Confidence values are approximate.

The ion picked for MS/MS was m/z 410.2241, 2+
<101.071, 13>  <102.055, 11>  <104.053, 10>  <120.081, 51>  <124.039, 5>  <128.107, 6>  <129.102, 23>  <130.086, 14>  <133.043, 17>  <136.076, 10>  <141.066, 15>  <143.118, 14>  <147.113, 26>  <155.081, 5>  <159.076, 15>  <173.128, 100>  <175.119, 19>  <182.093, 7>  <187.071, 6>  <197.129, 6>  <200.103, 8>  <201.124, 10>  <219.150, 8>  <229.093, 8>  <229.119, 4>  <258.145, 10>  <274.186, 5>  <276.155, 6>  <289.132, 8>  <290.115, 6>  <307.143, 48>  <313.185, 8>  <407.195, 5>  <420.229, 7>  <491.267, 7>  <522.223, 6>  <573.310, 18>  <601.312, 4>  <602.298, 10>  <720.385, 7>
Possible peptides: {"SLQAIC(+57.02)K": "high"}
Modifications: carbamidomethylation on C6; Molecular formula: C34H62N10O11S; Calculated mass: 818.4320 Da; Mass error: +2.0 ppm; Cleavages seen: 5 of 6; Order not fixed by the main ion series: S1-L2
Marked peaks: 147.113: y1, 307.143: y2, 420.229: y3, 491.267: y4, 201.124: b2, 129.102: y1-H2O, 130.086: y1-NH3, 289.132: y2-H2O, 290.115: y2-NH3, 602.298: y5-NH3, 173.128: a2, 200.103: internal-QA, 313.185: internal-LQA, 101.071: Imm-Q, 133.043: Imm-C(cam)

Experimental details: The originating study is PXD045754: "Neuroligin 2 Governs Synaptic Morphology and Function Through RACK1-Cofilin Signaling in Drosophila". Sampled organism(s): Drosophila melanogaster. Experimental condition: extract: affinity pull-down. Protein cleavage by trypsin. The instrument was Q Exactive, and the fragmentation method was HCD.